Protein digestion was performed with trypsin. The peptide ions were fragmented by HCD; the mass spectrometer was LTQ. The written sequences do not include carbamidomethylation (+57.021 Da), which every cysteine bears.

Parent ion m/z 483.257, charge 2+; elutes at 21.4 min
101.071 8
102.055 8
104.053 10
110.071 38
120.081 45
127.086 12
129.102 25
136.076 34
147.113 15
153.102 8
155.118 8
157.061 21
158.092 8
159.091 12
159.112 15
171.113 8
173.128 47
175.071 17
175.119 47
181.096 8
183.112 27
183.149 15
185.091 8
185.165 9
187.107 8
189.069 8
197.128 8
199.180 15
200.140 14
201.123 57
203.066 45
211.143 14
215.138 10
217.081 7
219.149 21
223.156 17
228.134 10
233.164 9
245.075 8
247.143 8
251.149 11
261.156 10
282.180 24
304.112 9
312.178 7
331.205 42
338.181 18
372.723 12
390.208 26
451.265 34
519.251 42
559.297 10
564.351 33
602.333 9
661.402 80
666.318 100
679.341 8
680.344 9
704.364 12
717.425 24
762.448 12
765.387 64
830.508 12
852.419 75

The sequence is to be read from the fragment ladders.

For precursor m/z 483.257 and charge 2+: neutral mass 964.499 Da.

y series, read from the C-terminus, starting from water plus a proton (19.018):
y1 175.119: +156.101 = R
y3 390.208: +215.089 = maybe N + T, or Q + S; order not shown
y4 519.251: +129.043 = E
y5 666.318: +147.067 = F
y6 765.387: +99.069 = V
y7 852.419: +87.032 = S
Going from the last y ion to the whole peptide (MH+): 113.09 = L/I

These singly charged ions give only part of the sequence: LSVFE[215.089 Da]R. Mass does not tell L from I, so L stands for either.

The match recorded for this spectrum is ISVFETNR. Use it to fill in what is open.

TN weighs 215.091, for the gap of 215.089.
Its calculated mass is 964.498 Da, and the precursor gives 964.499.

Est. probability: 99%
Annotated peaks: imm E at 102.055, imm F at 120.081, y1-NH3 at 158.092, internal-SV-CO at 159.112, a2 at 173.128, y1 at 175.119, b2-H2O at 183.112, internal-SV at 187.107, b2 at 201.123, internal-VF-CO at 219.149, internal-VF at 247.143, b3-H2O at 282.180, y3 at 390.208, y4 at 519.251, y5 at 666.318, y6 at 765.387, y7 at 852.419